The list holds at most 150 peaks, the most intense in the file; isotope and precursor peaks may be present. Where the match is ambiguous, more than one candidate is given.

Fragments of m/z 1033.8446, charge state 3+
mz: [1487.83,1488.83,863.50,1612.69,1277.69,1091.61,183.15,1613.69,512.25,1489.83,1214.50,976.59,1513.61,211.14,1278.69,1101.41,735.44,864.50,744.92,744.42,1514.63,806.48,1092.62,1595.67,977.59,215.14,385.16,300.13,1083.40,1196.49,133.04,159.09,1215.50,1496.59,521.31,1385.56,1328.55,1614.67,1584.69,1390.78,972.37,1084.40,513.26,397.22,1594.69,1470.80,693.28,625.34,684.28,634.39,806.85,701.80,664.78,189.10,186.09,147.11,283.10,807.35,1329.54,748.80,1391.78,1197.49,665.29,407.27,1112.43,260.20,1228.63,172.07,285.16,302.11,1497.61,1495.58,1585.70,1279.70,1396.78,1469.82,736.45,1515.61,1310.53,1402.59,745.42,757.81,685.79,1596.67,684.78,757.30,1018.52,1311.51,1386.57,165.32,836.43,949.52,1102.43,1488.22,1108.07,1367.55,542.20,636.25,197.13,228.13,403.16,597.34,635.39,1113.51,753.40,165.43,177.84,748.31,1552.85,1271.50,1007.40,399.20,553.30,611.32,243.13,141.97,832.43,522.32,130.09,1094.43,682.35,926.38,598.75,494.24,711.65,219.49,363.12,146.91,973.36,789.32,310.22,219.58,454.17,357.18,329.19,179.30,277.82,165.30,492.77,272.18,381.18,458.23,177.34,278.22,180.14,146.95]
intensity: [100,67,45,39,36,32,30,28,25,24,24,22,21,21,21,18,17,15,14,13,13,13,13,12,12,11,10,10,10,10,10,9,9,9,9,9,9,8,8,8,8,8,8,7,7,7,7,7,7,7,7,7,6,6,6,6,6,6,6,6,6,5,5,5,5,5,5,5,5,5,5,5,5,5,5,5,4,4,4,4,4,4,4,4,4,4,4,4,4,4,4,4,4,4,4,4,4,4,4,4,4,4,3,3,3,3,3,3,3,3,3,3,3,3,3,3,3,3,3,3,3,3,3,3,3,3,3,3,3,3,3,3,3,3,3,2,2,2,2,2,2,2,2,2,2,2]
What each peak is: 130.09 = y(1)-NH3+, 133.04 = imm. C(cam), 147.11 = y(1)+, 159.09 = imm. W, 172.07 = int. NG, 183.15 = int. PL-CO, 186.09 = int. GQ, 197.13 = int. VP, 211.14 = int. PL, 215.14 = a(2)+, 228.13 = int. LN, 243.13 = b(2)+, 260.20 = y(2)+, 285.16 = int. LNG, 300.13 = int. NGQ, 302.11 = int. WD, 329.19 = int. TLN, 357.18 = int. NEL, 385.16 = b(3)-H2O+, 397.22 = int. PLW, 399.20 = int. NGQV, 403.16 = b(3)+, 407.27 = y(3)+, 512.25 = int. PLWD, 513.26 = int. PLWD isotope, 521.31 = y(4)+, 522.32 = y(4)+ isotope, 542.20 = b(9)-H2O++, 598.75 = b(10)-H2O++, 625.34 = int. PLWDL, 634.39 = y(5)+, 635.39 = y(5)+ isotope, 664.78 = b(11)++, 684.28 = b(12)-H2O++, 684.78 = b(12)-H2O++ isotope, 693.28 = b(12)++, 735.44 = y(6)+, 736.45 = y(6)+ isotope, 744.42 = y(13)++, 744.92 = y(13)++ isotope, 745.42 = y(13)++ 2nd isotope, 748.31 = b(13)-H2O++, 748.80 = b(13)-NH3++, 806.48 = y(7)+, 806.85 = b(14)++, 863.50 = y(8)+, 864.50 = y(8)+ isotope, 972.37 = b(8)+, 973.36 = b(8)+ isotope, 976.59 = y(9)+, 977.59 = y(9)+ isotope, 1083.40 = b(9)-H2O+, 1084.40 = b(9)-H2O+ isotope, 1091.61 = y(10)+, 1092.62 = y(10)+ isotope, 1101.41 = b(9)+, 1196.49 = b(10)-H2O+, 1197.49 = b(10)-H2O+ isotope, 1214.50 = b(10)+, 1215.50 = b(10)+ isotope, 1277.69 = y(11)+, 1278.69 = y(11)+ isotope, 1279.70 = y(11)+ 2nd isotope, 1310.53 = b(11)-H2O+, 1311.51 = b(11)-NH3+, 1328.55 = b(11)+, 1329.54 = b(11)+ isotope, 1367.55 = b(12)-H2O+, 1385.56 = b(12)+, 1386.57 = b(12)+ isotope, 1390.78 = y(12)+, 1391.78 = y(12)+ isotope, 1469.82 = y(13)-H2O+, 1470.80 = y(13)-NH3+, 1487.83 = y(13)+, 1488.83 = y(13)+ isotope, 1489.83 = y(13)+ 2nd isotope, 1496.59 = b(13)-NH3+, 1497.61 = b(13)-NH3+ isotope, 1513.61 = b(13)+, 1514.63 = b(13)+ isotope, 1584.69 = a(14)+, 1585.70 = a(14)+ isotope, 1594.69 = b(14)-H2O+, 1595.67 = b(14)-NH3+, 1596.67 = b(14)-NH3+ isotope, 1612.69 = b(14)+, 1613.69 = b(14)+ isotope
Proposed peptide: ELC[Carbamidomethyl]SAC[Carbamidomethyl]HNELNGQVPLWDLGATLNFLK [0.99]
Formula: C136H211N37O42S2; Precursor error: +5.4 ppm; Matched intensity: 83%; Bonds covered: 21 of 26; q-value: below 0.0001; Source protein: Sulfhydryl oxidase 1 (Qsox1, Q8BND5); Observed mass: 3098.512 Da

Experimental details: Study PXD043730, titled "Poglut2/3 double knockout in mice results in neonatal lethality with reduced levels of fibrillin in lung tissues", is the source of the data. The biological material was derived from Mus musculus. The proteins underwent trypsin digestion. These are HCD spectra acquired on Q Exactive.